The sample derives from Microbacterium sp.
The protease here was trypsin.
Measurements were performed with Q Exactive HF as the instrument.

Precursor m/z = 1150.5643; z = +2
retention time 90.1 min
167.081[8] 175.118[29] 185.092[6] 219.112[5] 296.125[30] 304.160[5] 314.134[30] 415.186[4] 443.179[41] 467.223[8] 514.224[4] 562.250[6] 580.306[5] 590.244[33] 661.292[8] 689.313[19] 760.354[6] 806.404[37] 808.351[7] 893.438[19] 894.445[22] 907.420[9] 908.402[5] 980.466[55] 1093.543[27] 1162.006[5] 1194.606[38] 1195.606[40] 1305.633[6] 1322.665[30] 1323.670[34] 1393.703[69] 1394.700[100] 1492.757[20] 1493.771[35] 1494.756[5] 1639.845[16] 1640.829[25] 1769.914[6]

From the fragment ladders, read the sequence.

For the precursor at m/z 1150.5643 in charge state 2+, the neutral mass is 2299.114 Da.

Start at 19.018 (water plus a proton) and follow the y series from the C-terminus:
y1 175.118: +156.100 = R
y2 304.160: +129.042 = E
y3 467.223: +163.063 = Y
y4 580.306: +113.083 = L/I
y6 806.404: +226.098 = a mass that would fit E + P
y7 893.438: +87.034 = S
y8 980.466: +87.028 = S
y9 1093.543: +113.077 = L/I
y10 1194.606: +101.063 = T
y11 1322.665: +128.059 = Q
y12 1393.703: +71.038 = A
y13 1492.757: +99.054 = V
Difference between MH+ and the last y ion: 807.36 = an open gap

Series: b; read from: N-terminus; start: a proton (1.007):
b2 219.112: +218.105 = a mass that would fit A + F
b(n) 661.292: +442.180 = an open gap
b(n) 808.351: +147.059 = F
b(n) 907.420: +99.069 = V

So far the sequence reads [gap 218.105][gap 442.180]FVAQTLSS[gap 226.098]LYER, with masses in place of the unread parts. L = Leu or Ile.

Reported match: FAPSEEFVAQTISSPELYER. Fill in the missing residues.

FA accounts for the 218.105 gap (calc. 218.106).
PSEE accounts for the 442.180 gap (calc. 442.170).
PE accounts for the 226.098 gap (calc. 226.095).
The peptide's calculated mass is 2299.101 Da.

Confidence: fairly high
Matched peaks:
1394.700 y12 isotope
1393.703 y12
980.466 y8
443.179 PSEE internal
1195.606 y10 isotope
1194.606 y10
806.404 y6
1493.771 y13 isotope
1323.670 y11 isotope
590.244 PSEEF internal
1322.665 y11
296.125 PSE-H2O internal
314.134 PSE internal
175.118 y1
1093.543 y9
894.445 y7 isotope
1492.757 y13
893.438 y7
689.313 PSEEFV internal
1639.845 y14
907.420 b8
467.223 y3
661.292 b6
167.081 PS-H2O internal
808.351 b7
1305.633 y11-NH3
185.092 PS internal
580.306 y4
219.112 b2
304.160 y2
514.224 b5-H2O